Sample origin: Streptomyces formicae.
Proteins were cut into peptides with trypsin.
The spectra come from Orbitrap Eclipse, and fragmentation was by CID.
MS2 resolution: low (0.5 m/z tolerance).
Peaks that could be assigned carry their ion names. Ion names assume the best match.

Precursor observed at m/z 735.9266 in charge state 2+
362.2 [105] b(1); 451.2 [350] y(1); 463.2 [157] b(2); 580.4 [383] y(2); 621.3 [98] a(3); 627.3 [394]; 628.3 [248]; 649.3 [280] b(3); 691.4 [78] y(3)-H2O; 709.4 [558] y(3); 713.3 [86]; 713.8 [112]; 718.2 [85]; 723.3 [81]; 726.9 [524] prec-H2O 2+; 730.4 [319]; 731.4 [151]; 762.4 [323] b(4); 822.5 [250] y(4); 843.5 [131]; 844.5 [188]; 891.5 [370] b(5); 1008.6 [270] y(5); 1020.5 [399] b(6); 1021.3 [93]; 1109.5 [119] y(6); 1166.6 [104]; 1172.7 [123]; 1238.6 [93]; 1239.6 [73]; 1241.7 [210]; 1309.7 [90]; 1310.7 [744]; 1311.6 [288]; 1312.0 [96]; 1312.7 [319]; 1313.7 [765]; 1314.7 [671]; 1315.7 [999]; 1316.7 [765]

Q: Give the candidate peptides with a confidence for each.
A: (+304.21)-GTWIEEK(+304.21)
Match probability: 0.99
Next best: none found

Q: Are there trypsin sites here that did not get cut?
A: None.

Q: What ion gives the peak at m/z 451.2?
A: The ion observed at m/z 451.2 is y(1). It represents the last residue (K), charge 1+.

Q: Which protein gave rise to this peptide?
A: Trehalose 6-phosphate phosphatase (KY5_3677c, A0A291QB58), residues 148 to 154.

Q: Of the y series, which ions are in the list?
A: y1, y2, y3, y4, y5 and y6.